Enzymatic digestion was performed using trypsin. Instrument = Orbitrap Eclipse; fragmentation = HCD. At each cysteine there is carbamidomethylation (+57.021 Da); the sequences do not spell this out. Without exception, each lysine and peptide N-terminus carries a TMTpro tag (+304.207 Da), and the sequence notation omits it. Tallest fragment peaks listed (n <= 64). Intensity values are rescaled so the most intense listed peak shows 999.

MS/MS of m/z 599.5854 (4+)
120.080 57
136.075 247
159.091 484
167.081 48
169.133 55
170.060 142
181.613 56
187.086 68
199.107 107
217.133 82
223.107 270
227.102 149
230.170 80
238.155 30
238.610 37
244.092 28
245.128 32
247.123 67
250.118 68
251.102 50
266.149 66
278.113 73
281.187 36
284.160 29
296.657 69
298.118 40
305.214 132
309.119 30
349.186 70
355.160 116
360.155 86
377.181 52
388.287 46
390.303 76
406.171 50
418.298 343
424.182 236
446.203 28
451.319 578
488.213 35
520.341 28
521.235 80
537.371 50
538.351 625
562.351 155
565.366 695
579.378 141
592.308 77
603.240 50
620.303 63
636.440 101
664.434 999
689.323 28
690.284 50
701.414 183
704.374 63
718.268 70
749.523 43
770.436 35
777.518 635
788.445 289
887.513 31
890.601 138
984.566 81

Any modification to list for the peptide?
Yep: phosphorylation on S9.

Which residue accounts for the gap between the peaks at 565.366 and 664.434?
Gap of 99.068 observed, consistent with residue mass 99.068 for valine (V).

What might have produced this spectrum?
{"LFVLLPEQS[+79.9663]PVSYSK": "high"}

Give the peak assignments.
ion	m/z
imm. F	120.080
imm. Y	136.075
internal PE-CO	199.107
internal SY-CO	223.107
internal PE	227.102
internal SY	251.102
internal PVS-H2O	266.149
internal PVS	284.160
whole tag	305.214
internal PEQ	355.160
a1	390.303
b1	418.298
y1	451.319
y2-H2O	520.341
a2	537.371
y2	538.351
b2	565.366
a3	636.440
b3	664.434
y3	701.414
y10-H3PO4 2+	704.374
a4	749.523
y4-H2O	770.436
b4	777.518
y4	788.445
y5	887.513
b5	890.601
y6	984.566

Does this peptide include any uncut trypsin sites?
Missed sites: 0.

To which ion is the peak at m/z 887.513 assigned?
The signal at m/z 887.513 is annotated y5: the last 5 residues (VSYSK), charge 1+.

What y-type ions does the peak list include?
y1, y2, y3, y4, y5 and y6.